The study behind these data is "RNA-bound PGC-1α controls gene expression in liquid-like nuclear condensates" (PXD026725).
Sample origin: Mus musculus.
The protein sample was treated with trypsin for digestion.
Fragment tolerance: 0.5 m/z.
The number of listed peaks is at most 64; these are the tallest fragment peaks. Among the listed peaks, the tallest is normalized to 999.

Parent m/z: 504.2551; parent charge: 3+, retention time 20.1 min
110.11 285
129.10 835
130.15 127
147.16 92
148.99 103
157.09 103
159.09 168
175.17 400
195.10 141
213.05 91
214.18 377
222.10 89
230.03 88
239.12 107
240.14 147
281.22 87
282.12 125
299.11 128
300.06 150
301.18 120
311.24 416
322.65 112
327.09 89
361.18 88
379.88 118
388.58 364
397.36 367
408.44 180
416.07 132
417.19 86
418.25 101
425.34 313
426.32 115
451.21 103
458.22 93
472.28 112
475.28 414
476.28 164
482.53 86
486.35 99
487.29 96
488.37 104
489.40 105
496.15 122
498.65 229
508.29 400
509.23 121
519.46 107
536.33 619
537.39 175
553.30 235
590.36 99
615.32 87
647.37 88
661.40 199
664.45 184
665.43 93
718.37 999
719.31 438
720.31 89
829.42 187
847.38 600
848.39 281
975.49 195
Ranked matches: {"RGPPQKEGWGQDR": 0.99}
Mods: none | Molecular formula: C64H99N23O20 | Monoisotopic mass: 1509.7437 Da | Precursor mass error: -0.1 ppm | Explained intensity: 57% | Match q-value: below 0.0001 | Source protein: Microtubule-associated protein tau (Mapt, P10637) | Residues the ladder does not order: R1-G2, P4-Q5, Q11-D12
Matched peaks: y1 +R (175.17) | y3 +QD (418.25) | y4 +G (475.28) | y5 +W (661.40) | y6 +G (718.37) | y7 +E (847.38) | y8 +K (975.49) | y8²⁺ (488.37) | b2 +RG (214.18) | b3 +P (311.24) | b5 +PQ (536.33) | b6 +K (664.45) | b7²⁺ +E (397.36) | y4-NH3 (458.22) | a1 (129.10) | p-H2O³⁺ (498.65) | imm(W) (159.09) | y4 isotope (476.28) | b5 isotope (537.39) | b6 isotope (665.43) | y6 isotope (719.31) | y7 isotope (848.39)